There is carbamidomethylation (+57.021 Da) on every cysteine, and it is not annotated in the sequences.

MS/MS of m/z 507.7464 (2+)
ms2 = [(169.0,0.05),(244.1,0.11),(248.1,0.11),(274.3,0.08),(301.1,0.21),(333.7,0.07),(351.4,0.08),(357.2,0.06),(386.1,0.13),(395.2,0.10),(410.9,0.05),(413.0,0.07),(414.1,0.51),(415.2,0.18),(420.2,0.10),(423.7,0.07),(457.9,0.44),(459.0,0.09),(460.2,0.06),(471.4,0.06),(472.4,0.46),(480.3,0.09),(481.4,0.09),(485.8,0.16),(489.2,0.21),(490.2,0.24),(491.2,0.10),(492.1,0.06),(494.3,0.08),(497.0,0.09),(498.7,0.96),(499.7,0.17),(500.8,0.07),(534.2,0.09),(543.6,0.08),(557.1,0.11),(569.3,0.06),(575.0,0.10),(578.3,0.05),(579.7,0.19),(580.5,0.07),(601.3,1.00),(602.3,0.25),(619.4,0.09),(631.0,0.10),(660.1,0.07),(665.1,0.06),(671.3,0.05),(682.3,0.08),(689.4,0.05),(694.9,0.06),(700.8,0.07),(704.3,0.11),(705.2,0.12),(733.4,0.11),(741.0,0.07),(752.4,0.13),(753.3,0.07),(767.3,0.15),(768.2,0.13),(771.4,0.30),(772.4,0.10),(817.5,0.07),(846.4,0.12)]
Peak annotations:
- y2, 274.3
- y5, 601.3
- y7, 771.4
- b2, 244.1
- b3, 301.1
- b4, 414.1
- b5-NH3, 494.3
- y7(2+) or a4, 386.1
- p-H2O(2+), 498.7
- b4 13C, 415.2
- y5 13C, 602.3
- y7 13C, 772.4
Leading candidate: NEGLPDDVR, probability 85%; something else, probability 15%
Calculated monoisotopic mass: 1013.4778 Da
Error: +0.5 ppm
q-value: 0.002
From protein: Selenoprotein O (KP509_28G026000, A0A8T2RAH2)
Organism: Ceratopteris richardii
Residues the ladder does not order: N1-E2, P5-D7, V8-R9

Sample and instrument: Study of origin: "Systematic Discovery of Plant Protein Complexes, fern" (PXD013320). Taxon: Ceratopteris richardii. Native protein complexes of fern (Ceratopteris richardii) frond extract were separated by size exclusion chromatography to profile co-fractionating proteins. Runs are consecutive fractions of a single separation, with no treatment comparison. Experimental condition: run type: fraction series; material: frond extract; extract: native extract, size exclusion chromatography. Proteins were digested with trypsin. What were the spectra measured on? Orbitrap Fusion. MS2 resolution: low (0.5 m/z tolerance).